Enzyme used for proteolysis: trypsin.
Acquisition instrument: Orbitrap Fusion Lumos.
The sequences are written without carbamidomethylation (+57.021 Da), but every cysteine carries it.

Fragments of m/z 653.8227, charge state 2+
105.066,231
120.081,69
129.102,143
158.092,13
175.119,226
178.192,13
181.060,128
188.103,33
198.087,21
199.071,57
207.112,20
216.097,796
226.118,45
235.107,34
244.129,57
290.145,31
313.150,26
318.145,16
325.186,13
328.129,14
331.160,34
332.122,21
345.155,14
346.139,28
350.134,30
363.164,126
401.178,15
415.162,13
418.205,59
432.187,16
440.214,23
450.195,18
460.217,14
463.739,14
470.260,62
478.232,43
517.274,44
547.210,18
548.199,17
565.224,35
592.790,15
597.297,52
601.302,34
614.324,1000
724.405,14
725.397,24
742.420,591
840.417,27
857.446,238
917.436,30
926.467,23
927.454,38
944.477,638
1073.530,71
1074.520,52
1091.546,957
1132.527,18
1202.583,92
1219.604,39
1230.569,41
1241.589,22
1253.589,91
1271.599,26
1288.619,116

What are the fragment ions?
120.081 → immonium F
158.092 → y(1)-NH3
175.119 → y(1)
188.103 → a(2)
198.087 → b(2)-H2O
199.071 → b(2)-NH3
207.112 → FS-CO internal
216.097 → b(2)
235.107 → FS internal
244.129 → DK internal
290.145 → y(2)
313.150 → SDK-H2O internal
325.186 → PVQ internal
331.160 → SDK internal
332.122 → FSD-H2O internal
345.155 → b(3)-H2O
346.139 → b(3)-NH3
350.134 → FSD internal
363.164 → b(3)
401.178 → y(3)-NH3
418.205 → y(3)
432.187 → b(4)-H2O
440.214 → PVQD internal
450.195 → b(4)
463.739 → y(8)-H2O^2+
478.232 → FSDK internal
517.274 → y(4)
547.210 → b(5)-H2O
548.199 → b(5)-NH3
565.224 → b(5)
597.297 → y(5)-NH3
601.302 → y(10)-H2O^2+
614.324 → y(5)
724.405 → y(6)-H2O
725.397 → y(6)-NH3
742.420 → y(6)
840.417 → y(7)-NH3
857.446 → y(7)
926.467 → y(8)-H2O
927.454 → y(8)-NH3
944.477 → y(8)
1073.530 → y(9)-H2O
1074.520 → y(9)-NH3
1091.546 → y(9)
1132.527 → b(10)
1202.583 → y(10)-NH3
1219.604 → y(10)

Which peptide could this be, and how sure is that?
SQFSDKPVQDR
Confidence in the match: 99%

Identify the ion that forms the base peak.
The peak at m/z 614.324 is the ion y(5), which here means the last 5 residues (PVQDR), charge 1+.

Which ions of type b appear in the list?
b2, b3, b4, b5 and b10.

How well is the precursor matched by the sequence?
Referenced to the computed m/z of 653.8229, the error is -0.4 ppm.

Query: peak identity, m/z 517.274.
The peak at m/z 517.274 belongs to y(4), i.e. the last 4 residues (VQDR), charge 1+.